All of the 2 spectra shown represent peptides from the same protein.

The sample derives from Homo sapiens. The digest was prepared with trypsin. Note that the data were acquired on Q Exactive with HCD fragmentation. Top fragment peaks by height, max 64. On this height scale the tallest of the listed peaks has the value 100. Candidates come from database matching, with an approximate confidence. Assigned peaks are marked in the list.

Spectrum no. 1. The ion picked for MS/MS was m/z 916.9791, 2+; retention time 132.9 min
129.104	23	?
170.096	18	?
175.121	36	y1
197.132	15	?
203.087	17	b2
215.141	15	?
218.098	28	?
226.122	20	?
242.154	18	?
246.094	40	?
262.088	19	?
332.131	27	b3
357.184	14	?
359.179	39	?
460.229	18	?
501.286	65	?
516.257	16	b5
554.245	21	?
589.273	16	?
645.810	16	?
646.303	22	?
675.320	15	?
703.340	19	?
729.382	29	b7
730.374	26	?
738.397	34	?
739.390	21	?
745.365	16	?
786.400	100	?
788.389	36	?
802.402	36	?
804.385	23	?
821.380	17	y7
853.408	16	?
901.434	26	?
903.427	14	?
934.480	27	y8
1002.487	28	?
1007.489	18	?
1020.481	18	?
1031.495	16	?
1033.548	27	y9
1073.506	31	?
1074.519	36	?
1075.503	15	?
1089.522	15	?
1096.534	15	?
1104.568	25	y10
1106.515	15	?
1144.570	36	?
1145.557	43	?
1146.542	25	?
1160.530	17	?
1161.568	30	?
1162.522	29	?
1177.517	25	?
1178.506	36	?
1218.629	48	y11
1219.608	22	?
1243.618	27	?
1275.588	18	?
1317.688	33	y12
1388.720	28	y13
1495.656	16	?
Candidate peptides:
1) MAEIAVNAVLTVADMER (prob. 0.99)

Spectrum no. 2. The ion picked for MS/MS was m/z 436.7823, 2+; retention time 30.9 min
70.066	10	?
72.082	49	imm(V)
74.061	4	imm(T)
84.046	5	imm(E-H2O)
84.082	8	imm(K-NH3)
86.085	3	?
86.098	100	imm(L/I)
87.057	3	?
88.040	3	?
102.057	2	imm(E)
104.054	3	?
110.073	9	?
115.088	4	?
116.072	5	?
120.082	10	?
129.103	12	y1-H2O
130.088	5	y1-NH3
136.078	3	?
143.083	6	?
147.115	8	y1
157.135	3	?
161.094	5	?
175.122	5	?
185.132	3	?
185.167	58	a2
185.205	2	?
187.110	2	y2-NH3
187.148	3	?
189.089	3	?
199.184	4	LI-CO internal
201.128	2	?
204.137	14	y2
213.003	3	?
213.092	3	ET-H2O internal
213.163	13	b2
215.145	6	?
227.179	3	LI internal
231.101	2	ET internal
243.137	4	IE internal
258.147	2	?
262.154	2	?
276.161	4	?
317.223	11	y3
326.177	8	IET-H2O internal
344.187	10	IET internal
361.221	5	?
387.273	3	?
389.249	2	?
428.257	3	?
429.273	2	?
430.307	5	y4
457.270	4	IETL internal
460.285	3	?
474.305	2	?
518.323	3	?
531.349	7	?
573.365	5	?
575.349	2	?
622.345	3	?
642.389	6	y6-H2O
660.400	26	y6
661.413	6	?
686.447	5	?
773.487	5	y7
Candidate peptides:
1) VIETLIGK (prob. 0.99)

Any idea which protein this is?
T-complex protein 1 subunit epsilon (CCT5, P48643).

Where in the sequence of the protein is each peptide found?
MAEIAVNAVLTVADMER (185-201), VIETLIGK (506-513).

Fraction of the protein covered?
covered=25; length=541 residues; coverage=5%